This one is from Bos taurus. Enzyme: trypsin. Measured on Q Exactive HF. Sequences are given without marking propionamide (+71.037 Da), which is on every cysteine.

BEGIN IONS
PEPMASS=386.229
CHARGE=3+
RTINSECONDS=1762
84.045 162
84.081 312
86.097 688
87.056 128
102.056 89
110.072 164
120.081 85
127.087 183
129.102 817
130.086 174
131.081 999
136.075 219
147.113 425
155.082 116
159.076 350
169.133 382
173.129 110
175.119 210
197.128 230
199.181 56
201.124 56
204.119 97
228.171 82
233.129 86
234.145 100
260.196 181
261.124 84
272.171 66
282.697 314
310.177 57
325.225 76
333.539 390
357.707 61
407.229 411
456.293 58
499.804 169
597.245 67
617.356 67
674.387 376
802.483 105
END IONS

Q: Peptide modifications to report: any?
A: No, nothing to report.

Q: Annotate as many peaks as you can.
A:
147.113	y1 +K
310.177	y2 +Y
407.229	y3 +P
204.119	y3(2+)
674.387	y6 +PGI
802.483	y7 +K
499.804	y9(2+) +PV
333.539	y9(3+)
159.076	b2 +SA
129.102	y1-H2O
130.086	y1-NH3
131.081	a2
127.087	int(PG-CO)
155.082	int(PG)
169.133	int(PV-CO)
197.128	int(PV)
228.171	int(VK)
233.129	int(PY-CO)
261.124	int(PY)
325.225	int(PVK)
84.081	imm(K-NH3)
86.097	imm(L/I)
136.075	imm(Y)

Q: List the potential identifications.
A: SAPVKPGIPYK, probability 0.99